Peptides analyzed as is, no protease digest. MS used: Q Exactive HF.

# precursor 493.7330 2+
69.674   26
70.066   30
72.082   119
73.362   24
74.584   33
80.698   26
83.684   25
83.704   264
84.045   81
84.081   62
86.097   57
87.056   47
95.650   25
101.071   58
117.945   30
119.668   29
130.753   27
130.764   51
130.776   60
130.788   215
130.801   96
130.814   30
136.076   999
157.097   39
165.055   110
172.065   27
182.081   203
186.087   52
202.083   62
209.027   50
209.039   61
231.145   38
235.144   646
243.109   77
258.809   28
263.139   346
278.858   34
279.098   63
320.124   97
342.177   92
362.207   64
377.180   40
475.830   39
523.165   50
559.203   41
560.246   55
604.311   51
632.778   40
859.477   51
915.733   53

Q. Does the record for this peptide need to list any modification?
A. No reportable modification.

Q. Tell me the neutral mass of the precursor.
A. Neutral mass = 2 × (m/z − 1.00728) = 985.451 Da.

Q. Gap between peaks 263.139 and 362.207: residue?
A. A difference of 99.068 is observed; it matches valine (V), residue mass 99.068.

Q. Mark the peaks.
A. [(72.082, "imm. V"), (84.045, "imm. Q-NH3"), (87.056, "imm. N"), (101.071, "imm. Q"), (136.076, "imm. Y"), (157.097, "internal-VG"), (182.081, "y1"), (186.087, "internal-GQ"), (202.083, "internal-SN"), (235.144, "a2"), (243.109, "internal-GGQ"), (263.139, "b2"), (279.098, "y2-NH3"), (342.177, "internal-VGGQ"), (362.207, "b3"), (604.311, "b6")]

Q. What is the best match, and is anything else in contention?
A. {"YVVGGQSNY": "probable, 95%"}

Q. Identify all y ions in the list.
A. y1.

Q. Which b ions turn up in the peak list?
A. b2, b3 and b6.

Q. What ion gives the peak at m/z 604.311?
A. The peak at m/z 604.311 is assigned to b6, which represents the first 6 residues (YVVGGQ), charge 1+.